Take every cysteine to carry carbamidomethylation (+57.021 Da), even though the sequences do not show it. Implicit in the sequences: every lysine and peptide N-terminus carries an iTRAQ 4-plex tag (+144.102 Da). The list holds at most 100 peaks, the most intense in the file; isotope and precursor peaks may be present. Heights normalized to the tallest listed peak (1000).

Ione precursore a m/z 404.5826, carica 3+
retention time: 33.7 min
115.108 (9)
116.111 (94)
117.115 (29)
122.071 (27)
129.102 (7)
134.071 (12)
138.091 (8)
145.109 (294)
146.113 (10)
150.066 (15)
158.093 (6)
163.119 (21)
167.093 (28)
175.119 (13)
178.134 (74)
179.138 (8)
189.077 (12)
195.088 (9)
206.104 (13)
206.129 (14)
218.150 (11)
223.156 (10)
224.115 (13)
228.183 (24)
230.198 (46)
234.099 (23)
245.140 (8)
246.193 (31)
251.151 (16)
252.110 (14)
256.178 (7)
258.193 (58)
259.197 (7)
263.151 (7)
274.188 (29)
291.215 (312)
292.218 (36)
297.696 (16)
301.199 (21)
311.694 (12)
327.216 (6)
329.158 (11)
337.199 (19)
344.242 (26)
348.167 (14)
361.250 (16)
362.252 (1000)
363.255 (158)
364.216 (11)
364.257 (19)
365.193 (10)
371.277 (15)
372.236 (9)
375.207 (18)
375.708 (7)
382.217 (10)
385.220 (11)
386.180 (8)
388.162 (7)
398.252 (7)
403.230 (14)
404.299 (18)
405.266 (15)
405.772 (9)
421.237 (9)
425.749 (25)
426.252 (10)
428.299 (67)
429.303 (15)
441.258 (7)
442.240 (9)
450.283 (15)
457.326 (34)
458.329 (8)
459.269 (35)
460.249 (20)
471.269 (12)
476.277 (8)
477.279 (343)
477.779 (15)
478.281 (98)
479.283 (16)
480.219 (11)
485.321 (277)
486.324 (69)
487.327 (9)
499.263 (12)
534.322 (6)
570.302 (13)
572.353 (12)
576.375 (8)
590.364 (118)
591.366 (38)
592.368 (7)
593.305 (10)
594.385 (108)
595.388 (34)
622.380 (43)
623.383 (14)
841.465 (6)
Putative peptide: ILGGHLDAK
Match probability: 99%
Other possibilities: none
Modifications: only the fixed ones | Elemental formula: C49[13C]6H94N14[15N]2O14 | Mass error: -1.5 ppm | Intensity explained: 84% | Bond coverage: 8 of 8 | Precursor neutral mass: 1210.726 Da
Explained peaks: 362.252 -> y_2+; 477.279 -> y_3+; 291.215 -> y_1+; 145.109 -> intact tag; 485.321 -> b_4+; 363.255 -> y_2+ isotope; 590.364 -> y_4+; 594.385 -> a_5+; 478.281 -> y_3+ isotope; 116.111 -> reporter; 486.324 -> b_4+ isotope; 428.299 -> b_3+; 258.193 -> b_1+; 230.198 -> a_1+; 622.380 -> b_5+; 591.366 -> y_4+ isotope; 292.218 -> y_1+ isotope; 459.269 -> y_3-H2O+; 457.326 -> a_4+; 595.388 -> a_5+ isotope; 274.188 -> y_1-NH3+; 117.115 -> reporter; 167.093 -> int GH-CO; 344.242 -> y_2-H2O+; 425.749 -> b_7++; 460.249 -> y_3-NH3+; 364.257 -> y_2+ 2nd isotope; 251.151 -> int HL; 479.283 -> y_3+ 2nd isotope; 371.277 -> b_2+; 429.303 -> b_3+ isotope; 623.383 -> b_5+ isotope; 252.110 -> int GGH; 311.694 -> b_5++; 572.353 -> y_4-H2O+; 364.216 -> y_5++; 426.252 -> b_7++ isotope; 223.156 -> int HL-CO; 146.113 -> intact tag isotope; 365.193 -> int LGGH; 487.327 -> b_4+ 2nd isotope; 421.237 -> y_7++; 195.088 -> int GH; 115.108 -> reporter; 458.329 -> a_4+ isotope; 592.368 -> y_4+ 2nd isotope; 259.197 -> b_1+ isotope; 841.465 -> y_7+

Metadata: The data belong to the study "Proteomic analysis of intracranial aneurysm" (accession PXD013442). Biological source: Homo sapiens. Sample conditions: material: brain vessel tissue; groups in itraq mix: control and three intracranial aneurysm subgroups (pooled). Peptides were produced with trypsin as the protease. Instrument: LTQ Orbitrap (fragmentation by HCD).